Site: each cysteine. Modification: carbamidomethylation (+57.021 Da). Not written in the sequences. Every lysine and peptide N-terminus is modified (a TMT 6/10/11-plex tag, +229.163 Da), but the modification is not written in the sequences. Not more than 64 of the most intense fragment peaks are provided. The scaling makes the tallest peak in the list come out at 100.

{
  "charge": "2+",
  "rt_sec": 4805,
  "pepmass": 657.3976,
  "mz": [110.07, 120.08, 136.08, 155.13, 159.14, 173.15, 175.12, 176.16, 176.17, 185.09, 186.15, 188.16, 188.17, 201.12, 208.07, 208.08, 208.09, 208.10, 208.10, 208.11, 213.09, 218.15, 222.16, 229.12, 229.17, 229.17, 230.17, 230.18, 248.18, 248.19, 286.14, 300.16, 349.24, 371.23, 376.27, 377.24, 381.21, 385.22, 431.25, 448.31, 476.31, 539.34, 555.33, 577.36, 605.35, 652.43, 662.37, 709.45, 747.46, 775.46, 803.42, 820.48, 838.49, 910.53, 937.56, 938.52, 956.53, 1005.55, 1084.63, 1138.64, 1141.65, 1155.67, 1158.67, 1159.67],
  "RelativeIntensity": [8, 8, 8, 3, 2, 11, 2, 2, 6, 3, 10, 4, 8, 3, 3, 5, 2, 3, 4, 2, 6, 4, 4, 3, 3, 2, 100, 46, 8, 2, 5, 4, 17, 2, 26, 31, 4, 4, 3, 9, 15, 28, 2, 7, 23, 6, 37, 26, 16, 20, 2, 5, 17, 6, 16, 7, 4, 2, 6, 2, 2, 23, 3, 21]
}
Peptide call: FVEGLYK (50%); FVEGIYK (50%)
Leucine and isoleucine cannot be told apart here.
Precursor neutral mass: 1312.781 Da
Annotated peaks (first sequence): 120.08 -> F immonium, 136.08 -> Y immonium, 201.12 -> int VE-CO, 229.12 -> int VE, 230.17 -> cleaved tag, 286.14 -> int VEG, 300.16 -> int EGL, 349.24 -> a1, 376.27 -> y1, 377.24 -> b1, 448.31 -> a2, 476.31 -> b2, 539.34 -> y2, 577.36 -> a3, 605.35 -> b3, 652.43 -> y3, 662.37 -> b4, 709.45 -> y4, 747.46 -> a5, 775.46 -> b5, 820.48 -> y5-H2O, 838.49 -> y5, 910.53 -> a6, 937.56 -> y6, 938.52 -> b6

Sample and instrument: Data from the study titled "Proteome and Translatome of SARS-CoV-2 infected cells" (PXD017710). This sample is of Homo sapiens origin. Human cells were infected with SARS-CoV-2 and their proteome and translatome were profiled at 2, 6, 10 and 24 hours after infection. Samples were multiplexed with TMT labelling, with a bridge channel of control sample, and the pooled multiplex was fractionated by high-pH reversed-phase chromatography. Recorded for this sample: run type: fraction series; material: cells; fraction: 5. The enzyme used for digestion was trypsin. The instrument was Q Exactive HF, and the fragmentation method was HCD.